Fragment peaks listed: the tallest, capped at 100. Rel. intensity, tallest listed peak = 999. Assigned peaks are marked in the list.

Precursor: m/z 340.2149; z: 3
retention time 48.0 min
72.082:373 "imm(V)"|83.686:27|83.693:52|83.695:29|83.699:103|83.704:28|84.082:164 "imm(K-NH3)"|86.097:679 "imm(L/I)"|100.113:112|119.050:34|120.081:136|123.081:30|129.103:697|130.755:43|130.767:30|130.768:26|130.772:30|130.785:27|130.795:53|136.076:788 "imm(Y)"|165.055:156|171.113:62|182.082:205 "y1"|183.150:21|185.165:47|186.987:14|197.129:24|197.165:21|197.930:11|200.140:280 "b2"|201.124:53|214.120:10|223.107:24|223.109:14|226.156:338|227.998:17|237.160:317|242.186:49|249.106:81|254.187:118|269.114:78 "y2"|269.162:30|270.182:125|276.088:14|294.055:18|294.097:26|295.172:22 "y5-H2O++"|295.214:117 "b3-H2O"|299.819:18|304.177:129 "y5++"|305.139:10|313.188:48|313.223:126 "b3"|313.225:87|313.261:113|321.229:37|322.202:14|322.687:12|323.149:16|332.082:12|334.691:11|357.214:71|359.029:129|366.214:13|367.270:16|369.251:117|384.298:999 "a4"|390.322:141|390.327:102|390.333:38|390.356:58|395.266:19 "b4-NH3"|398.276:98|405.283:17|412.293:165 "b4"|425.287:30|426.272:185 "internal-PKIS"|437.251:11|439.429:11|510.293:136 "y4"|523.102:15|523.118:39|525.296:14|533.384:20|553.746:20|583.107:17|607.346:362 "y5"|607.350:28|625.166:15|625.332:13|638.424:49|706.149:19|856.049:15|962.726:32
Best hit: AKIVPKISY
Confidence: secure
PTMs: none
Calculated monoisotopic mass: 1017.6223 Da
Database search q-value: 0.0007
Source protein: FMR1-interacting protein NUFIP2 (NUFIP2, Q7Z417)
Location: 350-358
Neutral mass: 1017.623 Da

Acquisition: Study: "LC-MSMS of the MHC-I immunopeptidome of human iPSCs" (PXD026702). This sample is of Homo sapiens origin. Enzyme field: none; sample not digested. The measurements were made on Q Exactive HF.